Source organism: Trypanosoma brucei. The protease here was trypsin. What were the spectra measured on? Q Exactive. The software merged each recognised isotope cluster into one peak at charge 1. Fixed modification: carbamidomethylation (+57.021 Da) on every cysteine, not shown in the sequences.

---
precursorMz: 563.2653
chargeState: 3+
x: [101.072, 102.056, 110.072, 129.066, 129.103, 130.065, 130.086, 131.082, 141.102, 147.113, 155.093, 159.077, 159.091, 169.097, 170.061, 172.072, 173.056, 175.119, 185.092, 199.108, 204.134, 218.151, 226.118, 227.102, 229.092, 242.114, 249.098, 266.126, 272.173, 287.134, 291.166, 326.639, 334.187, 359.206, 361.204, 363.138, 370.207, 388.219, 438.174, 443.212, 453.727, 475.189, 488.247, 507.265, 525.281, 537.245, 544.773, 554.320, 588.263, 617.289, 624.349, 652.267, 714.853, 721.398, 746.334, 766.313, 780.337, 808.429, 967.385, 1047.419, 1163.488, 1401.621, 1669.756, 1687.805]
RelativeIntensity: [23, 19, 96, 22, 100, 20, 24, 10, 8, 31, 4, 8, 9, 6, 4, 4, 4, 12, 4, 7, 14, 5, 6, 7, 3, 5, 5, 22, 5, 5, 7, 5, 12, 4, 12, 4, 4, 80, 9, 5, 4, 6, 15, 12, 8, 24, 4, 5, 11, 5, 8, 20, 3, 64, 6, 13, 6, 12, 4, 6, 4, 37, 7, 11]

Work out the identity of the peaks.
101.072	immonium Q
110.072	immonium H
129.103	y1-H2O
130.086	y1-NH3
147.113	y1
172.072	int GN
173.056	int DG
185.092	int SP
204.134	y2
229.092	int GGN
242.114	int PSG
249.098	b2-NH3
266.126	b2
291.166	y3
326.639	b6++
334.187	int PVH
361.204	y7++
363.138	b3-H2O
370.207	y4-H2O
388.219	y4
438.174	b4
475.189	b10-H2O++
507.265	y5-H2O
525.281	y5
537.245	b5
617.289	y13-NH3++
624.349	y6
652.267	b6
721.398	y7
766.313	b8
808.429	y8
967.385	b10
1047.419	b11-NH3

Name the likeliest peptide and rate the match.
HQDGVDGGNSPVHPSGK 99%

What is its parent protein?
DUF4200 domain-containing protein (Tb11.01.6840, Q381R6), residues 497 to 513.